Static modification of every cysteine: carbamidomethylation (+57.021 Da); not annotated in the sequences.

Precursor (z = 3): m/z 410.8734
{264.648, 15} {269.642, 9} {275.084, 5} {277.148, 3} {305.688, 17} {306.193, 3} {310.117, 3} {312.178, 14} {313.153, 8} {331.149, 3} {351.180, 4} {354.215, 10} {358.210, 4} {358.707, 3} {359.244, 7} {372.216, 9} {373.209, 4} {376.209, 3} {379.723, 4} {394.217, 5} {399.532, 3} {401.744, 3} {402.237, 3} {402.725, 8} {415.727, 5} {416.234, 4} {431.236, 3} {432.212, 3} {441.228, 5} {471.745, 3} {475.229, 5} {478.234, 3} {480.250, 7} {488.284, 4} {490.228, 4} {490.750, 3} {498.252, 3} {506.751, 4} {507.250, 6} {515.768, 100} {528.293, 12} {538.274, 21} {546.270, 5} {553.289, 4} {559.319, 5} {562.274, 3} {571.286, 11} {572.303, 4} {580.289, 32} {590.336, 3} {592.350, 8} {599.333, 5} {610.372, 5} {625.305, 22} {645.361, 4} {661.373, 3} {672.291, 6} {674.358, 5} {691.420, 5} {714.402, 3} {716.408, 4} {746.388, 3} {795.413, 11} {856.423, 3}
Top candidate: AEAERDAEIAR (0.99)
Error: -1.3 ppm
Explained intensity: 39%
Backbone bonds with an ion: 8 of 10
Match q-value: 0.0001
Taxon: Myxococcus xanthus
Observed mass: 1229.598 Da
Residues whose order the peaks leave open: I9-R11
Ion assignments:
359.244  y3
488.284  y4
559.319  y5
674.358  y6
415.727  y7++
480.250  y8++
515.768  y9++
580.289  y10++
672.291  b6
471.745  y8-NH3++
507.250  y9-NH3++
571.286  y10-H2O++

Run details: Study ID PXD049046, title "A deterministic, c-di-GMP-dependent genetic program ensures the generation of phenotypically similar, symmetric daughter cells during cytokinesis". Taxonomy: Myxococcus xanthus. Experimental condition: material: cells; treatment: biotin 100 µM and cephalexin 35 µg/ml; time: 4 h; medium: 1% CTT liquid medium; extract: streptavidin enrichment of biotinylated proteins, on-bead tryptic digest. The proteins underwent trypsin digestion. Spectra from Orbitrap Exploris 480, fragmentation method HCD.